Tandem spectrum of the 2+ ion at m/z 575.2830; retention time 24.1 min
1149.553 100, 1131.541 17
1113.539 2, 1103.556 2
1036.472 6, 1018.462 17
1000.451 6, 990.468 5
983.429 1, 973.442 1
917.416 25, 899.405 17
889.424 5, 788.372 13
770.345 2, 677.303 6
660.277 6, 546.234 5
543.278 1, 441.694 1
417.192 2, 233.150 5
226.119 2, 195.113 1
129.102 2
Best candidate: REMENKETL - very high, 99%
Modified residues: none
Monoisotopic mass: 1148.5496 Da
Precursor mass error: +1.6 ppm
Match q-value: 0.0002
Protein match: Mitogen-activated protein kinase kinase kinase 1 (MAP3K1, Q13233)
Protein's organism: Homo sapiens
Precursor neutral mass: 1148.551 Da
Residues whose order the peaks leave open: R1-M3
Peak assignments: 233.150 is y2; 417.192 is b3; 546.234 is b4; 660.277 is b5; 788.372 is b6; 889.424 is a7; 899.405 is b7-H2O; 917.416 is b7; 990.468 is a8; 1000.451 is b8-H2O; 1018.462 is b8; 1149.553 is p

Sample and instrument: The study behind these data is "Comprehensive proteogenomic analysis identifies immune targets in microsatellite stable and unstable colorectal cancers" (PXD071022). The sample material stems from Homo sapiens. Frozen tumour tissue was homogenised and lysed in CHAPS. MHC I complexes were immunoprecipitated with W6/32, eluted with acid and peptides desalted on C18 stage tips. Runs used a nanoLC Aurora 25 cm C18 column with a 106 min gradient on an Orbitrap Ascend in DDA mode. Sample conditions: material: primary tumor tissue (colon); clinical group: colorectal adenocarcinoma; extract: HLA class I peptides (W6/32 immunoprecipitation). Which protease was used? None; the peptides were measured undigested. Recorded on Orbitrap Ascend.